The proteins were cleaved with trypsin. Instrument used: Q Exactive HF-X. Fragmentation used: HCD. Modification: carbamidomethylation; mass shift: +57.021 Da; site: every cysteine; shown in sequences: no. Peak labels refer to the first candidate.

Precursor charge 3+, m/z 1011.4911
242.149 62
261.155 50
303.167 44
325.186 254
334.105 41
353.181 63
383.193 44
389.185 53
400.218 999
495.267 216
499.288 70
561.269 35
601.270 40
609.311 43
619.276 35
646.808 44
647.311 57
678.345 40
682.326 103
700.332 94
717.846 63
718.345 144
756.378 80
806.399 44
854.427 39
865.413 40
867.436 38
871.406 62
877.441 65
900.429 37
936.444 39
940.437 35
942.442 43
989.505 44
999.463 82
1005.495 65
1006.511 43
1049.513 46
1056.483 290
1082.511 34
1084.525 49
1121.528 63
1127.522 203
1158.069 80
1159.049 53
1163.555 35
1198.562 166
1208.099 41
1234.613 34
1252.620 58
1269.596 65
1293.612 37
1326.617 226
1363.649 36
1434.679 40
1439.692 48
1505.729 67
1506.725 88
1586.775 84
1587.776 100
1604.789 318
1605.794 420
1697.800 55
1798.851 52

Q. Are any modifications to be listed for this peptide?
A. Yes, as follows: oxidation on M4.

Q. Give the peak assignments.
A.
b3	242.15
y2	261.16
b4-CH4SO	325.19
GM(+15.99)E internal	334.11
b4	389.19
NALT internal	400.22
y4	495.27
b6-H2O	601.27
y5	609.31
b6	619.28
b7-H2O	700.33
b7	718.35
y6	756.38
b8	865.41
y7	871.41
b9	936.44
y8	942.44
y9	999.46
p-H2O+++	1005.50
y10	1056.48
y23++	1084.53
b11	1121.53
y11	1127.52
y24++	1158.07
y12	1198.56
b12	1234.61
y13	1269.60
y14	1326.62
b30-H2O++	1434.68
y15	1439.69
y18	1697.80
y19	1798.85

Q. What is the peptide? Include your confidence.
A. ALGM(+15.99)ETVFANALTGSNLGAAAGGADFNPHNK
Assignment confidence: almost certain

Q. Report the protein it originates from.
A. glutamate dehydrogenase (NADP(+)) (GDH1, D8LK56), residues 191 to 221.

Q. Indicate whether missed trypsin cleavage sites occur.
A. Zero.

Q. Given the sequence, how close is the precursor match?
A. With a calculated m/z of 1011.4892, the error comes to +1.9 ppm.

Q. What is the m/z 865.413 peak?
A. The peak at m/z 865.413 belongs to b8, i.e. the first 8 residues (ALGMETVF), charge 1+.